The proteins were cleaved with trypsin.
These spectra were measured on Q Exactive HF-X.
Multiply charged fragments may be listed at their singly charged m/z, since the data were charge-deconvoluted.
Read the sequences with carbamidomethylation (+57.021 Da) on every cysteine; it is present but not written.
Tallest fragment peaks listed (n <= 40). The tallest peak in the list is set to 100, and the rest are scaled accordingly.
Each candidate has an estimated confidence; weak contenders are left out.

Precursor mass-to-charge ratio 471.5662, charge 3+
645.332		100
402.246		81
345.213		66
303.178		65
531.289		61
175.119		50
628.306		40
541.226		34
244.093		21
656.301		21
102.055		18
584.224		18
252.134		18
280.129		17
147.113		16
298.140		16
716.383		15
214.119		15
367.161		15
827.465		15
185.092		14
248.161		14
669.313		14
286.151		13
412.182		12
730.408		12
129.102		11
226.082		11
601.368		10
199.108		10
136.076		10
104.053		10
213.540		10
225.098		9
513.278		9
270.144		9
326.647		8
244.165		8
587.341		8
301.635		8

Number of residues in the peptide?
It contains 12 residues.

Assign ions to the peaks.
- y(1) +K, 147.113
- y(2) +T, 248.161
- y(3) +P, 345.213
- y(5) +EI, 587.341
- y(6) +E, 716.383
- b(5), 584.224
- y(1)-H2O, 129.102
- imm. E, 102.055
- imm. M, 104.053

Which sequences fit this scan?
- MSHNNLEEIPTK, probability 99%

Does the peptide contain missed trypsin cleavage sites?
It has none.

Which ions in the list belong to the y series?
y1, y2, y3, y5 and y6.